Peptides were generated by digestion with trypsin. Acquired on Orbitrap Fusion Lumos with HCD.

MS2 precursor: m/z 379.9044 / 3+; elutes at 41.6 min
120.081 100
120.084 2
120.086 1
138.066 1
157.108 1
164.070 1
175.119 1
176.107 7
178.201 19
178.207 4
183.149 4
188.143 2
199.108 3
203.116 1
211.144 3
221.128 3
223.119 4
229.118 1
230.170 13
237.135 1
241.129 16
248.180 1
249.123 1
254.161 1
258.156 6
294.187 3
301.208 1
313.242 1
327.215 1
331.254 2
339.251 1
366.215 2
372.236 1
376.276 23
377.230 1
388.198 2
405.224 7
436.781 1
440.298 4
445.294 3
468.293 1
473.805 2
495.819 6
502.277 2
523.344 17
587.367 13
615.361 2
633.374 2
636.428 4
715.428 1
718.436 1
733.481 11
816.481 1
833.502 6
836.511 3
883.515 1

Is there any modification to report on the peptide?
The answer is yes: a TMT 6/10/11-plex tag on K7.

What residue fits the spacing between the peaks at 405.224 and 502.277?
The gap is 97.053, which matches proline (P), residue mass 97.053.

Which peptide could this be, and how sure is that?
FTRPLFK[+229.1629]
ID confidence: 99%

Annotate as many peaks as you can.
120.081 = immonium F, 183.149 = PL-CO internal, 203.116 = b3^2+, 211.144 = PL internal, 221.128 = a2, 230.170 = tag ion, 249.123 = b2, 254.161 = RP internal, 258.156 = TR internal, 376.276 = y1, 377.230 = a3, 388.198 = b3-NH3, 405.224 = b3, 436.781 = y5-NH3^2+, 445.294 = y5^2+, 468.293 = TRPL internal, 495.819 = y6^2+, 502.277 = b4, 523.344 = y2, 587.367 = a5, 615.361 = b5, 636.428 = y3, 733.481 = y4

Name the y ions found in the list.
y1, y2, y3, y4, y5 and y6.

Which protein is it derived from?
Leukotriene A-4 hydrolase (Lta4h, P24527), residues 567 to 573.

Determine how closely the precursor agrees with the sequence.
Calculated m/z 379.9042 implies an error of +0.4 ppm.